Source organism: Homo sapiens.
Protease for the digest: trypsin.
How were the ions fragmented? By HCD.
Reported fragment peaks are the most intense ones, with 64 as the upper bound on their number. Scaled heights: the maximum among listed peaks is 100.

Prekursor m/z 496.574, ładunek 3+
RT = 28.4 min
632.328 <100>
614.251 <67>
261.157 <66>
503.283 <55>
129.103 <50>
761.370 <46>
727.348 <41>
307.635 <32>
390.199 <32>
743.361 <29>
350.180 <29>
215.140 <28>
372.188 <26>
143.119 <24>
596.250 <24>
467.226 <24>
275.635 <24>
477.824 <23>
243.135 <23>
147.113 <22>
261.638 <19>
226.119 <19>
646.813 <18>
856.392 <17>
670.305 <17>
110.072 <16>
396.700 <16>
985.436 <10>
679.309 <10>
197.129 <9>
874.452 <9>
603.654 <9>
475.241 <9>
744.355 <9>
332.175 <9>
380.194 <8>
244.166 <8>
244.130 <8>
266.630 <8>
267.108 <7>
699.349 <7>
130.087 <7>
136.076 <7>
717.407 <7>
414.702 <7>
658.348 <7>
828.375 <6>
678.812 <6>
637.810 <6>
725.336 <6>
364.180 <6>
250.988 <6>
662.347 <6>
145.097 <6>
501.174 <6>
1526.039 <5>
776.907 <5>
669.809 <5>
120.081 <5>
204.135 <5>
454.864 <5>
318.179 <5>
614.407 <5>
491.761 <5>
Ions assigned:
147.113: y1 +K
261.157: y2 +N
390.199: y3 +E
503.283: y4 +L
632.328: y5 +E
761.370: y6 +E
874.452: y7 +L
243.135: b2 +IE
380.194: b3 +H
467.226: b4 +S
307.635: b5^2 +M[Oxidation]
727.348: b6 +L
364.180: b6^2
856.392: b7 +E
985.436: b8 +E
129.103: y1-H2O
130.087: y1-NH3
244.130: y2-NH3
372.188: y3-H2O
743.361: y6-H2O
678.812: y11-H2O^2
679.309: y11-NH3^2
596.250: b5-H2O
215.140: a2
699.349: a6
475.241: precursor-CH4SO^3
744.355: precursor^2
267.108: int(EH)
501.174: int(EHSM[Oxidation])
110.072: immonium H
First choice: IEHSM[Oxidation]LEELENK - secure, 99%
Molecular formula: C62H102N16O24S; Intensity explained: 64%; Bond coverage: 10 of 11; Source protein: Coiled-coil domain-containing protein 112 (CCDC112, Q8NEF3); Species: Homo sapiens; Order not fixed by the main ion series: I1-E2